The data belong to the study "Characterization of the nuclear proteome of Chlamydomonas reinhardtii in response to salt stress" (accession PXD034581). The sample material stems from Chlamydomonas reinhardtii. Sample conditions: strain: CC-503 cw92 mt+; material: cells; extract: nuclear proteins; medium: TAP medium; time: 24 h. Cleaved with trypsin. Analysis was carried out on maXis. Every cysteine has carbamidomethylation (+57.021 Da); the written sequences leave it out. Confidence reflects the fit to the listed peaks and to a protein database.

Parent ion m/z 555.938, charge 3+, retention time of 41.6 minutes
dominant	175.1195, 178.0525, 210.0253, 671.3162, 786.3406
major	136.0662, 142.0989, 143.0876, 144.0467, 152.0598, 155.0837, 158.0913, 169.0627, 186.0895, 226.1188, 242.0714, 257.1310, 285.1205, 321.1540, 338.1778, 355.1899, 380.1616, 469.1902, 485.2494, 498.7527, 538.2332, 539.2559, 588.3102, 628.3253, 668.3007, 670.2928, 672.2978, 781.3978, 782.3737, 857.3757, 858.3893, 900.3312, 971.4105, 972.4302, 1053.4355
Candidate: [Acetyl]-MRPQDSKLENYSR
ID confidence: probable
Modified residues: acetylation on the N-terminus
Chemical formula: C69H112N22O24S
Calculated monoisotopic mass: 1664.7941 Da
Matched intensity: 17%
Bond coverage: 5 of 12
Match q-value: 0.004
Protein: DNA/RNA-binding protein Alba-like domain-containing protein (CHLRE_09g409500v5, A0A2K3DFH7)
Protein's organism: Chlamydomonas reinhardtii
Neutral mass: 1664.792 Da
Peak identities:
158.0913 y1-NH3
175.1195 y1
498.7527 y8++
539.2559 y4
668.3007 y5
670.2928 b5
781.3978 y6